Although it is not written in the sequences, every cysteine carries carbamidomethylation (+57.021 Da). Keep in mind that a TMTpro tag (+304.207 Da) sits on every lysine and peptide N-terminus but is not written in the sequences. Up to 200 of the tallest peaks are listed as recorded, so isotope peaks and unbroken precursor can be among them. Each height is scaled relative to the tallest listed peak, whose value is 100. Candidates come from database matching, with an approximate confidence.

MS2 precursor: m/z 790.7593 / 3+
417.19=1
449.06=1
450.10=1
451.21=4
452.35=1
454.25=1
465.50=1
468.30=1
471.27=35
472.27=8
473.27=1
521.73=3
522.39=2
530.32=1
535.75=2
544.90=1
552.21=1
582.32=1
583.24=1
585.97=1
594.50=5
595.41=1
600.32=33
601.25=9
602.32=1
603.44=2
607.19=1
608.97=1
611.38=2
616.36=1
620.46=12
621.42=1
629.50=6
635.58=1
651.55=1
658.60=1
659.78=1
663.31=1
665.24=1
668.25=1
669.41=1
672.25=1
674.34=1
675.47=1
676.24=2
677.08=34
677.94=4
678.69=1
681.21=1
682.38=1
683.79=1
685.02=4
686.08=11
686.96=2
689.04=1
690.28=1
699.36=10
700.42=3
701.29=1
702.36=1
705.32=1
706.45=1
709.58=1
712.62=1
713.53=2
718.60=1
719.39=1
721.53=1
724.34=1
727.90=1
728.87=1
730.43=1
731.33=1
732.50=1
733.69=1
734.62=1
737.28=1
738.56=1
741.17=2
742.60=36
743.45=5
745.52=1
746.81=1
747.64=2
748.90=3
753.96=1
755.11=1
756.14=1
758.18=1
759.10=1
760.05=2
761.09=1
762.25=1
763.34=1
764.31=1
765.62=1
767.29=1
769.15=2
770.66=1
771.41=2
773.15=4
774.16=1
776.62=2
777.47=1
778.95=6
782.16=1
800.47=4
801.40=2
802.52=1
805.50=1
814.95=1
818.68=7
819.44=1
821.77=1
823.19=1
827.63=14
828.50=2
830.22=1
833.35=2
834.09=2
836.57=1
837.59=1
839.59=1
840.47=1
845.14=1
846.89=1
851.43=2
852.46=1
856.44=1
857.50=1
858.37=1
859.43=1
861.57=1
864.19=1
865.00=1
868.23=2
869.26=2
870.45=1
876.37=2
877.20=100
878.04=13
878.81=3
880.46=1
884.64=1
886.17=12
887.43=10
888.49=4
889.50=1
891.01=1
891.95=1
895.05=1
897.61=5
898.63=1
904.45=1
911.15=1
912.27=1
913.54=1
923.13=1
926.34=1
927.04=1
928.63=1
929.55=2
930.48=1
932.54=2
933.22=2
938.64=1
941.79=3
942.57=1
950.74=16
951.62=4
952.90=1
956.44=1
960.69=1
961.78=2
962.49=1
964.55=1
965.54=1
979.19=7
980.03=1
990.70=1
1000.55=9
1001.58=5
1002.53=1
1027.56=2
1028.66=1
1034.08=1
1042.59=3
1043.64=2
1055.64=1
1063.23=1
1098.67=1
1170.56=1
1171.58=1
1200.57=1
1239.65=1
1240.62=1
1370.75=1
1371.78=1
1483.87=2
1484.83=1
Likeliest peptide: YAENFIQSIISTVEPAQR
Confidence: 0.99
PTMs: only the fixed ones
Calculated monoisotopic mass: 2369.2552 Da
Error: +0.4 ppm
Share of listed intensity explained: 60%
Cleavages seen: 8 of 17
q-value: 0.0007
Source protein: Phosphoglucomutase-1 (PGM1, P36871)
Position in protein: 35-52
Stretches of unproven order: Y1-F5, Q7-I9, P15-R18
Peak labels: 471.27 (y4); 600.32 (y5 +E); 699.36 (y6 +V); 800.47 (y7 +T); 887.43 (y8 +S); 1000.55 (y9 +I); 929.55 (b5); 1042.59 (b6 +I); 686.08 (b9++ +QSI); 742.60 (b10++ +I); 886.17 (b13++ +STV); 950.74 (b14++ +E); 620.46 (b8-H2O++); 677.08 (b9-H2O++); 827.63 (b12-H2O++); 877.20 (b13-H2O++); 472.27 (y4 isotope); 601.25 (y5 isotope); 700.42 (y6 isotope); 801.40 (y7 isotope); 888.49 (y8 isotope); 930.48 (b5 isotope); 1001.58 (y9 isotope); 1043.64 (b6 isotope)

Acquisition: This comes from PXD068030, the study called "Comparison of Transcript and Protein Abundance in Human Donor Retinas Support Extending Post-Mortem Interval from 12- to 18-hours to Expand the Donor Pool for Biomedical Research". Source organism: Homo sapiens. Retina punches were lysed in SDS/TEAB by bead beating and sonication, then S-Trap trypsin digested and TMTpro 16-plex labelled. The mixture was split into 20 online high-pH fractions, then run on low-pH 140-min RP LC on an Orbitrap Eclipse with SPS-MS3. Sample details: material: retina (macular punch inferior to fovea); mixed in multiplex: post-mortem interval 12 h and 18 h, 7 donors; fraction: high pH fraction 32% acetonitrile. Peptides were produced with trypsin as the protease. The mass spectrometer used was Orbitrap Eclipse, with CID as the fragmentation method. Fragment m/z values are accurate only to about 0.5.